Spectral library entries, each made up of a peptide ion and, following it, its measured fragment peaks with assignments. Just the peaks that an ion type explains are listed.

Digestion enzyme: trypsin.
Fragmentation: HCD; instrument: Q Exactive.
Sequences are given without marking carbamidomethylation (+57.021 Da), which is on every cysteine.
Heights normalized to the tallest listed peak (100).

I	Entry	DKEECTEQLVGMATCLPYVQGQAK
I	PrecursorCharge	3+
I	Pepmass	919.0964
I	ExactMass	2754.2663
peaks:
189.069 [3] <internal GM>
218.150 [3] <y2>
226.118 [2] <b2-H2O>
233.129 [6] <internal PY-CO>
244.130 [2] <b2>
261.123 [8] <internal PY>
262.086 [5] <internal CT>
315.112 [3] <internal ATC-H2O>
329.180 [3] <y3-NH3>
333.121 [2] <internal ATC>
360.194 [2] <internal PYV>
385.182 [3] <internal QGQA>
403.231 [15] <y4>
445.740 [9] <y8 2+>
502.213 [3] <b4>
502.280 [2] <y9 2+>
514.264 [10] <y5-NH3>
531.288 [13] <y5>
567.246 [2] <b9 2+>
630.356 [15] <y6>
636.282 [2] <b11-H2O 2+>
645.288 [4] <b11 2+>
662.243 [5] <b5>
763.291 [3] <b6>
793.417 [10] <y7>
873.446 [4] <y8-NH3>
890.472 [100] <y8>
892.332 [5] <b7>
1002.383 [3] <b8-H2O>
1003.364 [2] <b8-NH3>
1003.558 [19] <y9>
1020.399 [14] <b8>
1133.481 [11] <b9>
1163.593 [13] <y10>
1214.529 [2] <b10-H2O>
1232.549 [12] <b10>
1264.641 [15] <y11>
1272.555 [2] <b11-NH3>
1289.570 [10] <b11>
1335.675 [9] <y12>
1420.630 [3] <b12>
1491.649 [2] <b13>
1505.709 [4] <y14-H2O>
1523.747 [6] <y14>
1592.696 [2] <b14>
//
Est. probability: 0.99

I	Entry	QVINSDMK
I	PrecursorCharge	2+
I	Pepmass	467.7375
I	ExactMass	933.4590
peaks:
72.081 [13] <imm. V>
84.044 [9] <imm. Q-NH3>
84.081 [18] <imm. K-NH3>
86.096 [100] <imm. L/I>
88.039 [3] <imm. D>
101.071 [5] <a1>
101.107 [3] <imm. K>
104.053 [13] <imm. M>
129.102 [23] <y1-H2O>
130.086 [13] <y1-NH3>
147.113 [31] <y1>
200.139 [31] <a2>
202.082 [8] <internal NS>
210.123 [19] <b2-H2O>
211.107 [6] <b2-NH3>
228.135 [17] <b2>
260.142 [5] <y2-H2O>
278.153 [52] <y2>
317.108 [8] <internal NSD>
323.207 [5] <b3-H2O>
430.194 [3] <internal INSD>
458.732 [22] <precursor-H2O 2+>
480.213 [18] <y4>
577.229 [9] <y5-NH3>
594.254 [31] <y5>
639.308 [21] <b6-H2O>
690.320 [3] <y6-NH3>
707.337 [25] <y6>
//
Est. probability: 0.99

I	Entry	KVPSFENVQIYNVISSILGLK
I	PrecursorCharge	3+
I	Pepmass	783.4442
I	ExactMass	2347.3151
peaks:
228.171 [17] <b2>
260.197 [14] <y2>
270.143 [9] <internal ISS-H2O>
278.114 [26] <internal YN>
288.155 [7] <internal ISS>
317.218 [27] <y3>
342.180 [6] <internal NVQ>
377.181 [9] <internal YNV>
430.303 [24] <y4>
451.242 [9] <b8 2+>
461.204 [12] <internal PSFE>
515.269 [8] <b9 2+>
543.388 [6] <y5>
571.812 [9] <b10 2+>
575.244 [14] <internal PSFEN>
630.417 [26] <y6>
674.312 [23] <internal PSFENV>
688.361 [8] <b6>
717.450 [65] <y7>
759.896 [6] <b13 2+>
760.398 [7] <b13 2+ iso1>
802.398 [47] <b7>
830.535 [100] <y8>
901.477 [25] <b8>
929.594 [27] <y9>
1012.494 [6] <b9-NH3>
1029.540 [43] <b9>
1043.650 [42] <y10>
1142.630 [25] <b10>
1189.682 [9] <y11-NH3>
1206.713 [23] <y11>
//
Est. probability: 0.99